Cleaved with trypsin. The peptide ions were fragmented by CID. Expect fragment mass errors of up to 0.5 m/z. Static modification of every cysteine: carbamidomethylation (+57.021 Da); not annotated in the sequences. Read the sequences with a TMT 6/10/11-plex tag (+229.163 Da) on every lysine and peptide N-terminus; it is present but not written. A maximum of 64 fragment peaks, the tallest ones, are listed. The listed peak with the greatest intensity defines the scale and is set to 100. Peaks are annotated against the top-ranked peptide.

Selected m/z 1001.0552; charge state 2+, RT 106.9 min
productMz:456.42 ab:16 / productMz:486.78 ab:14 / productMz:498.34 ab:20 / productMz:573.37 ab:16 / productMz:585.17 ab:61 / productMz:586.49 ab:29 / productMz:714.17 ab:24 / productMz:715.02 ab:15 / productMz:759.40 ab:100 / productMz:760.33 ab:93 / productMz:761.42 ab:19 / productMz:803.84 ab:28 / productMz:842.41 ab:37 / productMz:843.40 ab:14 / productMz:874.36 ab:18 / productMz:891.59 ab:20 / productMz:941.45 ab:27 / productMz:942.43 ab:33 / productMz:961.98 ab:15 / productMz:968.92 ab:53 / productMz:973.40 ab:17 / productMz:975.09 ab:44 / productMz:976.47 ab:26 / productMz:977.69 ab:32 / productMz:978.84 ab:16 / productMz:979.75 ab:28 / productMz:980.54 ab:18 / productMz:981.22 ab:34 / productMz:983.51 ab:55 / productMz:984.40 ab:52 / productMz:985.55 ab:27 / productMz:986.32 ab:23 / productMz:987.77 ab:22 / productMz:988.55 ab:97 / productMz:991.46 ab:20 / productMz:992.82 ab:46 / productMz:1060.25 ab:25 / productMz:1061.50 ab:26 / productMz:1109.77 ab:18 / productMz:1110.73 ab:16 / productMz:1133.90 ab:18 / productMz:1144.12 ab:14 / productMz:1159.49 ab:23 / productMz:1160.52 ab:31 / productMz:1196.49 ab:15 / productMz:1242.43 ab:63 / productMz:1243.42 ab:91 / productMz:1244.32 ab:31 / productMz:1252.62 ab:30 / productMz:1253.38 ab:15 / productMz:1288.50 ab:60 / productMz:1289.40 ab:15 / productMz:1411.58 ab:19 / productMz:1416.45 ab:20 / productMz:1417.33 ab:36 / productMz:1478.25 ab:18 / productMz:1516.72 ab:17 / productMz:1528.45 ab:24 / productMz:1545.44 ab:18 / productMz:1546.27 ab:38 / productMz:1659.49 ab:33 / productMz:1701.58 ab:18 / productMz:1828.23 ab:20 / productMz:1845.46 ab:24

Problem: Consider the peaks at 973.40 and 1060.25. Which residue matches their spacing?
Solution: gap=86.85; residue=serine (S); residue mass=87.03

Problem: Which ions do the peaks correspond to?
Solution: 759.40 (y7+), 1242.43 (b10+), 585.17 (b3+), 992.82 (p-NH3++), 842.41 (b6+), 941.45 (b7+), 1060.25 (y10+), 714.17 (b4+), 1159.49 (y11+), 1416.45 (y14+), 874.36 (y8+), 973.40 (y9+), 456.42 (b2+), 573.37 (y5+), 843.40 (b6+ isotope)

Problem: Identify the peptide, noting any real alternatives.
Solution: LLEEGAVSVDSVSPTLR
Confidence: confident
Other possibilities: n/a

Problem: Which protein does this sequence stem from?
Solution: WD repeat and FYVE domain-containing protein 3 (Wdfy3, Q6VNB8, Mus musculus), residues 747 to 763.

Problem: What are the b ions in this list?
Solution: b2, b3, b4, b6, b7 and b10.